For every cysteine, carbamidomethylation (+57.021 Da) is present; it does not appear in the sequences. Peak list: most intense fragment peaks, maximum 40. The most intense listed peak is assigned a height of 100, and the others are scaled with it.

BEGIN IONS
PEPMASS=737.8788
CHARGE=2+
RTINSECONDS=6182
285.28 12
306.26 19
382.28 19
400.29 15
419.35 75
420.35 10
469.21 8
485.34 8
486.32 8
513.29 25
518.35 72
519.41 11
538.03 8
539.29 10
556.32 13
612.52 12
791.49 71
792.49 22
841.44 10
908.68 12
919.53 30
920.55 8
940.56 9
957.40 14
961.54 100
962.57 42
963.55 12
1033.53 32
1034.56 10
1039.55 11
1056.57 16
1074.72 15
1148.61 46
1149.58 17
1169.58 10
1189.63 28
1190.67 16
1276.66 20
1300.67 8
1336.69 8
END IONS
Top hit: VVQDNQSWVLMR
Match confidence: almost certain, 99%
Calculated mass: 1473.7398 Da
Error: +2.2 ppm
Bonds covered: 9 of 11
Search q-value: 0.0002
Taxon: Bdellovibrio bacteriovorus
Precursor neutral mass: 1473.743 Da
Residues the ladder does not order: S7-W8
Marked peaks:
419.35,y3
518.35,y4
791.49,y6
1148.61,y9
1033.53,y8
919.53,y7
792.49,y6 M+1
1276.66,y10
306.26,y2
1149.58,y9 M+1
1056.57,b9
957.40,b8
556.32,b5
519.41,y4 M+1
1039.55,b9-NH3
539.29,b5-NH3
1034.56,y8 M+1
420.35,y3 M+1
1169.58,b10
940.56,b8-NH3
920.55,y7 M+1
1300.67,b11

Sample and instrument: Experimental condition: organism: Bdellovibrio bacteriovorus; material: cells; extract: sucrose gradient top fraction (soluble cytosolic proteins); method: LTQ Orbitrap Velos, CID, 120 min stepped gradient. The proteins had been digested by trypsin. How were the ions fragmented? By CID. Fragment m/z values are accurate only to about 0.5.